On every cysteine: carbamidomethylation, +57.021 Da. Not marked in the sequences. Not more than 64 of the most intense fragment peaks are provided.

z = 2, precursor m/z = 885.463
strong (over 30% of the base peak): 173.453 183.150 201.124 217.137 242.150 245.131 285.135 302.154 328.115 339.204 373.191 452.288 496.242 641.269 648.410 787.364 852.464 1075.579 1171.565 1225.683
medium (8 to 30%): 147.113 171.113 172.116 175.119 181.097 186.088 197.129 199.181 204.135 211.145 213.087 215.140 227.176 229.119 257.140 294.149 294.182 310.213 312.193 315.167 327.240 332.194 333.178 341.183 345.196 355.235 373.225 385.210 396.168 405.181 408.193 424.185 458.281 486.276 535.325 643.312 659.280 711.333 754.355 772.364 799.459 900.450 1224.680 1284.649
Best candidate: MIGAIIGDVIGSFYEGK - firm, 99%
Calculated monoisotopic mass: 1768.9070 Da
Measured neutral mass: 1768.911 Da
Matched peaks:
- b3, 302.154
- a2, 217.137
- internal IGA, 242.150
- b4, 373.191
- y7, 787.364
- b9-H2O, 852.464
- b2, 245.131
- y11, 1171.565
- y4, 496.242
- a4, 345.196
- y8, 900.450
- y1, 147.113
- internal IGAI, 355.235
- y5, 643.312
- y12, 1284.649
- y3-H2O, 315.167
- y2, 204.135
- internal IGDV, 385.210
- a5, 458.281
- y3, 333.178
- b5, 486.276

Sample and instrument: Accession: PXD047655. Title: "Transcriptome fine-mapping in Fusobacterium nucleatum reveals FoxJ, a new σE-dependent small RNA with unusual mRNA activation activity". Sample source (organism): Fusobacterium nucleatum subsp. nucleatum ATCC 23726. Sample conditions: strain: ATCC 23726; material: cells; genome: NZ_CP028109.1. Peptides were generated by digestion with trypsin. The instrument was Orbitrap Fusion, and the fragmentation method was HCD.